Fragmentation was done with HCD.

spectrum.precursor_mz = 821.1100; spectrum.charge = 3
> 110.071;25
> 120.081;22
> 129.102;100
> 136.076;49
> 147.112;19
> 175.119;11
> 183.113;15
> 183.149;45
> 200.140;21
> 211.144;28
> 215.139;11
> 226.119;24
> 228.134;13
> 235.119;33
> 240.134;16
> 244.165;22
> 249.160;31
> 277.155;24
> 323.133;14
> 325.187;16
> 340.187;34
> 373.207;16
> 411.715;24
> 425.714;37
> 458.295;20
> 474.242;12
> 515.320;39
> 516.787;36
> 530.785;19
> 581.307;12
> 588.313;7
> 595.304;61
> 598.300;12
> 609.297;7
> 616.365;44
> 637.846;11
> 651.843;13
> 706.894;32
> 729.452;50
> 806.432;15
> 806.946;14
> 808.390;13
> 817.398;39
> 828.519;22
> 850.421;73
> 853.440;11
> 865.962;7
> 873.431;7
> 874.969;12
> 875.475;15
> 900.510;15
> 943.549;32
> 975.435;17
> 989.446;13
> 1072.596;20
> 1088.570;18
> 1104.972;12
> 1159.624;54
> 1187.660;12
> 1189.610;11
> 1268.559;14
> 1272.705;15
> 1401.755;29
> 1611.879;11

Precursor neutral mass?
The calculation (m/z − 1.00728) × 3 returns 2460.308 Da.

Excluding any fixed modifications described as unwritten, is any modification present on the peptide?
Yes (cyclisation to pyroglutamate on the N-terminus).

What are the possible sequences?
(pyro)-QTQKFPHPIEISEDVITGPTIK, 90%

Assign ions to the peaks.
110.071 = imm H, 120.081 = imm F, 129.102 = y1-H2O, 147.112 = y1, 183.149 = internal PI-CO, 211.144 = internal PI, 215.139 = internal IT, 226.119 = b4-H2O^2, 235.119 = internal PH, 249.160 = y5-H2O^2, 323.133 = b3-H2O, 340.187 = internal PIE, 425.714 = b7^2, 458.295 = y4, 474.242 = b8^2, 515.320 = y5, 530.785 = b9^2, 595.304 = b10^2, 598.300 = b5-H2O, 616.365 = y6, 651.843 = b11^2, 729.452 = y7, 806.432 = y15^2, 808.390 = b14-H2O^2, 817.398 = b14^2, 828.519 = y8, 850.421 = b7, 865.962 = y16-H2O^2, 874.969 = y16^2, 875.475 = y16^2 M+1, 943.549 = y9, 1072.596 = y10, 1159.624 = y11, 1189.610 = b10, 1272.705 = y12, 1401.755 = y13, 1611.879 = y15

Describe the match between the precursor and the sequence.
With a calculated m/z of 821.1040, the error comes to +7.4 ppm.